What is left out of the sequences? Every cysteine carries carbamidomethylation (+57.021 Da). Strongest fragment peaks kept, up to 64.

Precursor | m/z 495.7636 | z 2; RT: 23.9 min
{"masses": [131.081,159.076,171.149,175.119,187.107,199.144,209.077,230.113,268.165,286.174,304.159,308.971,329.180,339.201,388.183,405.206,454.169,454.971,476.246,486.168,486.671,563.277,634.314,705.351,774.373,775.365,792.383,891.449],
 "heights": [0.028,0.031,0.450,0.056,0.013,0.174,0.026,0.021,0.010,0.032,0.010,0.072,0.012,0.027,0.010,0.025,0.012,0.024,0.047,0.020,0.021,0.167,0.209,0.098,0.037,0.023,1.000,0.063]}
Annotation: 792.383 y8, 171.149 a2, 634.314 y6, 199.144 b2, 563.277 y5, 705.351 y7, 891.449 y9, 175.119 y1, 476.246 y4, 774.373 y8-H2O, 286.174 b3, 159.076 int(SA), 131.081 int(SA-CO), 339.201 b4-H2O, 405.206 y3, 230.113 int(SAA), 187.107 int(VS), 329.180 int(VSAA), 268.165 b3-H2O, 388.183 y3-NH3, 304.159 y2
Best candidate: VVSAASATER
Reliability: 0.99
Modified residues: none; Bonds covered: 9 of 9; Protein match: Pleckstrin homology domain-containing family F member 1 (PLEKHF1, Q96S99); Organism: Homo sapiens; Order not shown by the fragments: none

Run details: Species sampled: Homo sapiens. The experiment used HCD for fragmentation.